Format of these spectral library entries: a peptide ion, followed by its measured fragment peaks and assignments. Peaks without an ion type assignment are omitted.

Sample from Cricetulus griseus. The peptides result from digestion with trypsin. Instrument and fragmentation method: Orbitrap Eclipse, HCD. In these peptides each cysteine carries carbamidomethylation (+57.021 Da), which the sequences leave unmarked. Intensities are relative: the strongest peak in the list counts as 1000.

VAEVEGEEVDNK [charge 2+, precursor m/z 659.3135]
129.102 ... 93 y1-H2O+
130.086 ... 19 y1-NH3+
143.118 ... 393 a2+
147.113 ... 50 y1+
171.113 ... 765 b2+
173.092 ... 37 internal AE-CO
187.072 ... 62 internal EG
201.087 ... 186 internal AE
201.124 ... 188 internal EV-CO
211.108 ... 83 internal EV-H2O
229.119 ... 159 internal EV
241.082 ... 15 internal EE-H2O
244.130 ... 35 y2-NH3+
259.093 ... 14 internal EE
261.156 ... 259 y2+
272.161 ... 69 a3+
282.145 ... 29 b3-H2O+
286.141 ... 13 internal VEG
298.104 ... 45 internal EGE-H2O
300.156 ... 875 b3+
316.115 ... 72 internal EGE
340.151 ... 47 internal EVE-H2O
358.163 ... 38 internal EVE
359.158 ... 35 y3-NH3+
371.230 ... 126 a4+
376.184 ... 277 y3+
399.225 ... 147 b4+
415.183 ... 39 internal EVEG
429.199 ... 129 internal AEVE
445.157 ... 43 internal EGEE
458.226 ... 20 y4-NH3+
460.205 ... 20 y8++
475.252 ... 177 y4+
500.272 ... 30 a5+
509.739 ... 44 y9++
510.253 ... 18 b5-H2O+
528.268 ... 53 b5+
574.261 ... 15 y10++
585.290 ... 14 b6+
586.285 ... 33 y5-H2O+
587.271 ... 18 y5-NH3+
600.775 ... 13 y11-H2O++
604.295 ... 199 y5+
609.780 ... 12 y11++
650.313 ... 35 parent-H2O++
714.332 ... 19 b7+
715.329 ... 21 y6-H2O+
733.337 ... 106 y6+
772.345 ... 48 y7-H2O+
773.335 ... 28 y7-NH3+
790.359 ... 918 y7+
843.375 ... 39 b8+
901.391 ... 208 y8-H2O+
919.401 ... 1000 y8+
1000.461 ... 19 y9-H2O+
1001.444 ... 23 y9-NH3+
1018.470 ... 589 y9+
1129.502 ... 93 y10-H2O+
1147.512 ... 418 y10+
1200.538 ... 13 y11-H2O+
1218.549 ... 227 y11+
Match probability: 99%

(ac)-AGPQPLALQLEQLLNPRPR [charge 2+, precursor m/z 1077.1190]
175.119 ... 1000 y1+
272.172 ... 500 y2+
283.140 ... 485 internal GPQ
378.178 ... 159 b4-H2O+
396.189 ... 686 b4+
493.240 ... 164 b5+
508.300 ... 566 y4-NH3+
525.327 ... 568 y4+
578.333 ... 189 a6+
606.325 ... 369 b6+
622.343 ... 491 y5-NH3+
636.406 ... 142 internal PLALQL
639.370 ... 253 y5+
677.364 ... 572 b7+
879.523 ... 472 y15++
880.026 ... 772 y15++ isotope
993.598 ... 447 y8+
1012.068 ... 150 y18-NH3++
1020.586 ... 225 y18++
1068.111 ... 303 parent-H2O++
1068.606 ... 926 parent-NH3++
1346.757 ... 410 y11-NH3+
1363.779 ... 192 y11+
1401.778 ... 238 b13+
1476.883 ... 169 y12+
1530.870 ... 314 y13-NH3+
1547.919 ... 177 y13+
1741.017 ... 496 y15-NH3+
1758.046 ... 224 y15+
Match probability: 99%

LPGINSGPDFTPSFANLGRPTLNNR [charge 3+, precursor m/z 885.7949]
175.119 ... 43 y1+
183.149 ... 103 a2+
202.083 ... 18 internal NS
211.144 ... 86 b2+
240.171 ... 75 a3+
268.166 ... 371 b3+
353.255 ... 306 a4+
381.251 ... 153 b4+
382.210 ... 160 internal PGIN
467.298 ... 44 a5+
469.241 ... 42 internal PGINS
478.267 ... 39 b5-NH3+
495.293 ... 144 b5+
526.264 ... 23 internal PGINSG
554.331 ... 27 a6+
564.315 ... 46 b6-H2O+
565.302 ... 23 b6-NH3+
582.326 ... 79 b6+
611.353 ... 22 a7+
613.343 ... 20 y11++
621.338 ... 28 b7-H2O+
639.347 ... 68 b7+
686.876 ... 17 y12++
714.391 ... 101 y6+
770.406 ... 23 y14-NH3++
778.920 ... 354 y14++
829.443 ... 232 y15++
848.100 ... 1000 y24+++
851.427 ... 100 b9+
879.791 ... 124 parent-H2O+++
880.123 ... 363 parent-NH3+++
902.978 ... 515 y16++
910.485 ... 43 y8-NH3+
951.984 ... 20 y17-NH3++
960.491 ... 55 y17++
971.495 ... 18 b19++
998.493 ... 18 b10+
1000.509 ... 32 y18-NH3++
1009.018 ... 703 y18++
1029.018 ... 41 y19-NH3++
1037.529 ... 813 y19++
1072.039 ... 37 y20-H2O++
1072.535 ... 69 y20-NH3++
1081.044 ... 708 y20++
1099.542 ... 44 b11+
1129.062 ... 42 y21-H2O++
1129.557 ... 145 y21-NH3++
1137.606 ... 25 y10-NH3+
1138.066 ... 1000 y21++
1194.606 ... 83 y22++
1208.650 ... 18 y11-NH3+
1214.607 ... 49 y23-NH3++
1223.119 ... 378 y23++
1271.644 ... 41 y24++
1539.801 ... 43 y14-NH3+
Match probability: 99%

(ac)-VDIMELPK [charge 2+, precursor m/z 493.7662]
104.053 ... 27 immonium M
114.092 ... 982 a1+
129.102 ... 69 y1-H2O+
130.087 ... 31 y1-NH3+
142.086 ... 619 b1+
147.113 ... 94 y1+
183.149 ... 22 internal LP-CO
211.144 ... 13 internal LP
217.137 ... 32 internal IM-CO
226.155 ... 120 y2-H2O+
227.139 ... 11 y2-NH3+
229.119 ... 135 a2+
244.166 ... 987 y2+
245.132 ... 26 internal IM
257.114 ... 247 b2+
261.091 ... 156 internal ME
309.170 ... 11 y5++
342.203 ... 114 a3+
357.250 ... 223 y3+
360.159 ... 68 internal DIM
365.713 ... 35 y6++
370.198 ... 196 b3+
374.175 ... 111 internal IME
468.283 ... 41 y4-H2O+
484.761 ... 18 parent-H2O++
486.293 ... 201 y4+
489.202 ... 333 internal DIME
501.239 ... 65 b4+
602.286 ... 80 a5+
617.334 ... 1000 y5+
630.281 ... 24 b5+
730.418 ... 274 y6+
827.434 ... 29 y7-H2O+
828.422 ... 19 y7-NH3+
845.445 ... 985 y7+
Match probability: 99%

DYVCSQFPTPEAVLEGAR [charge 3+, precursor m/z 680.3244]
171.113 ... 175 internal AV
175.119 ... 241 y1+
187.072 ... 57 internal EG
199.108 ... 220 internal PT
215.140 ... 54 internal LE-CO
216.098 ... 76 internal SQ
217.134 ... 69 internal FP-CO
227.103 ... 177 internal PE
243.134 ... 57 internal LE
245.129 ... 62 internal FP
251.103 ... 592 a2+
260.107 ... 59 internal VC
279.098 ... 519 b2+
298.140 ... 133 internal PEA
300.156 ... 53 internal EAV
303.178 ... 144 y3+
346.177 ... 58 internal FPT
358.118 ... 80 internal CSQ-H2O
376.129 ... 227 internal CSQ
378.167 ... 144 b3+
397.208 ... 66 internal PEAV
432.221 ... 212 y4+
471.257 ... 586 y9++
475.197 ... 57 internal VCSQ
521.781 ... 46 y10++
523.199 ... 109 internal CSQF
538.197 ... 90 b4+
545.306 ... 421 y5+
561.303 ... 66 y11-H2O++
570.306 ... 76 y11++
643.841 ... 94 y12++
644.372 ... 188 y6+
715.412 ... 378 y7+
753.288 ... 109 b6+
822.396 ... 85 y15-H2O++
826.439 ... 81 y8-H2O+
844.453 ... 239 y8+
900.356 ... 236 b7+
941.506 ... 1000 y9+
1042.555 ... 115 y10+
1098.456 ... 51 b9+
1121.597 ... 266 y11-H2O+
1139.606 ... 347 y11+
1286.674 ... 58 y12+
Match probability: 99%